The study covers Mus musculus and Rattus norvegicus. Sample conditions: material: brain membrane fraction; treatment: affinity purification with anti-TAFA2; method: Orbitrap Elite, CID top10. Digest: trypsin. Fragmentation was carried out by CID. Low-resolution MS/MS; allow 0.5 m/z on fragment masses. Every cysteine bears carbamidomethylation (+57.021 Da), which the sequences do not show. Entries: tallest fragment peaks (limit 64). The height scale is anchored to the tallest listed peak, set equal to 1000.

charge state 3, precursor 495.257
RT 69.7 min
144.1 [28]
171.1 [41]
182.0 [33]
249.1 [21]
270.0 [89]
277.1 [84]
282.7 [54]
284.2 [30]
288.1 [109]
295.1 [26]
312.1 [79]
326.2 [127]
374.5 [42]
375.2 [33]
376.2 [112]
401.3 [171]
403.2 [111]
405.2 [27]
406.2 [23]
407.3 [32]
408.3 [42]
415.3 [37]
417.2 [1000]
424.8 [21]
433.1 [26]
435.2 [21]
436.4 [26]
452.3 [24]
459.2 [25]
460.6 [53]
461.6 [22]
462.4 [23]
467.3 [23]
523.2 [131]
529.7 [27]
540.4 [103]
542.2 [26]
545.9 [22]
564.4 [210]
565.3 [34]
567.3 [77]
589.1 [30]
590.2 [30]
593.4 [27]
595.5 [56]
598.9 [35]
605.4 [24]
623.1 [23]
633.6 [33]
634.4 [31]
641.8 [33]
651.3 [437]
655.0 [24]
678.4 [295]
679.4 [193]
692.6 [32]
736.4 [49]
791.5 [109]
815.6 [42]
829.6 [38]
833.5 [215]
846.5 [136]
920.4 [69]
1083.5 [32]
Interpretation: FEVFQPGDYIIR
Chance of being right: 99%
Modified residues: none; Explained intensity: 61%; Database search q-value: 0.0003; Observed mass: 1482.749 Da; Order not shown by the fragments: F1-E2, I11-R12
Peak annotations:
144.1 [28] = none
171.1 [41] = none
182.0 [33] = none
249.1 [21] = a2
270.0 [89] = none
277.1 [84] = b2
282.7 [54] = y4++
284.2 [30] = none
288.1 [109] = y2
295.1 [26] = none
312.1 [79] = none
326.2 [127] = b5++
374.5 [42] = none
375.2 [33] = none
376.2 [112] = b3
401.3 [171] = y3
403.2 [111] = b7++
405.2 [27] = none
406.2 [23] = none
407.3 [32] = none
408.3 [42] = none
415.3 [37] = none
417.2 [1000] = y7++
424.8 [21] = none
433.1 [26] = none
435.2 [21] = none
436.4 [26] = none
452.3 [24] = none
459.2 [25] = none
460.6 [53] = none
461.6 [22] = none
462.4 [23] = none
467.3 [23] = none
523.2 [131] = b4
529.7 [27] = none
540.4 [103] = none
542.2 [26] = b9++
545.9 [22] = none
564.4 [210] = y4
565.3 [34] = y4 M+1
567.3 [77] = none
589.1 [30] = none
590.2 [30] = none
593.4 [27] = none
595.5 [56] = none
598.9 [35] = b10++
605.4 [24] = none
623.1 [23] = none
633.6 [33] = none
634.4 [31] = none
641.8 [33] = none
651.3 [437] = b5
655.0 [24] = none
678.4 [295] = none
679.4 [193] = y5
692.6 [32] = none
736.4 [49] = y6
791.5 [109] = none
815.6 [42] = none
829.6 [38] = none
833.5 [215] = y7
846.5 [136] = none
920.4 [69] = b8
1083.5 [32] = b9